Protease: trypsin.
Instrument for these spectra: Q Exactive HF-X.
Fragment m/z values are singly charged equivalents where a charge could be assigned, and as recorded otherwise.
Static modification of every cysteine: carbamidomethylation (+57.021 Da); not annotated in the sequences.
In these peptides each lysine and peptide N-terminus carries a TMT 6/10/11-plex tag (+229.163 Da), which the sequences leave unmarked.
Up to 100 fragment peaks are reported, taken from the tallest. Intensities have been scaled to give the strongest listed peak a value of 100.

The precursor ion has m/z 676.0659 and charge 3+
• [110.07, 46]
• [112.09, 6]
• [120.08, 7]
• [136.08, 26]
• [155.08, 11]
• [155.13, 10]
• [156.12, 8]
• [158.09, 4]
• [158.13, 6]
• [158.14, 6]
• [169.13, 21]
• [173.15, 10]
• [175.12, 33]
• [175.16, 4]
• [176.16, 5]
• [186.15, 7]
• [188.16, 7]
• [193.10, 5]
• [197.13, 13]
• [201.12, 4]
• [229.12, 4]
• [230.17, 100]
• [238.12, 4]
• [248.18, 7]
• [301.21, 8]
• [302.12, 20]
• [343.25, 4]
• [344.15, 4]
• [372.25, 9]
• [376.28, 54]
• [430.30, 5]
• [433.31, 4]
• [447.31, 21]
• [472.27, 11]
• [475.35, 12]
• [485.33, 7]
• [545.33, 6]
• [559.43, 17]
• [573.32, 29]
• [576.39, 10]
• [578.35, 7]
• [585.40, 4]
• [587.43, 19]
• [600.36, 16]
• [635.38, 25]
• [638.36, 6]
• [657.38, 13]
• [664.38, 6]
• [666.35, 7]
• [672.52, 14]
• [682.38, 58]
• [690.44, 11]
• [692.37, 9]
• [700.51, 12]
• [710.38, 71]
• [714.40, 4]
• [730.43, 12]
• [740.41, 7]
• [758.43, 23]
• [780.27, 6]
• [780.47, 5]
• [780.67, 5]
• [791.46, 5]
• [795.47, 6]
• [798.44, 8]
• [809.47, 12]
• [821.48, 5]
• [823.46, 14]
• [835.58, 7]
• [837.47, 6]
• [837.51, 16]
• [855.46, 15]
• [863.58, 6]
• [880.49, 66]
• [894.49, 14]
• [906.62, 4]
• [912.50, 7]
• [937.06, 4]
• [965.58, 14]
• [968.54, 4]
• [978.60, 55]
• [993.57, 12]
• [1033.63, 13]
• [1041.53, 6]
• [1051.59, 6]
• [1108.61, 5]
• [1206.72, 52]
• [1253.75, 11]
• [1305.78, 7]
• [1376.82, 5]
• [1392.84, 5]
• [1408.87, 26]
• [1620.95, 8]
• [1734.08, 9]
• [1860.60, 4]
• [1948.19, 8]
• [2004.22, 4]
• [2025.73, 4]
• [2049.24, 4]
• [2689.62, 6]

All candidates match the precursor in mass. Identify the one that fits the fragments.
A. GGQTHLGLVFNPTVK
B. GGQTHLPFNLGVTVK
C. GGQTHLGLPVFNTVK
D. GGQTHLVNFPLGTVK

Which one? C, GGQTHLGLPVFNTVK.

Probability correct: 99%
Fragment ions: 110.07: Imm-H, 120.08: Imm-F, 230.17: intact tag, 376.28: y1, 472.27: b3, 475.35: y2, 545.33: a4, 573.32: b4, 576.39: y3, 682.38: a5, 690.44: y4, 692.37: b5-H2O, 710.38: b5, 795.47: a6, 823.46: b6, 837.51: y5, 880.49: b7, 965.58: a8, 993.57: b8, 1033.63: y7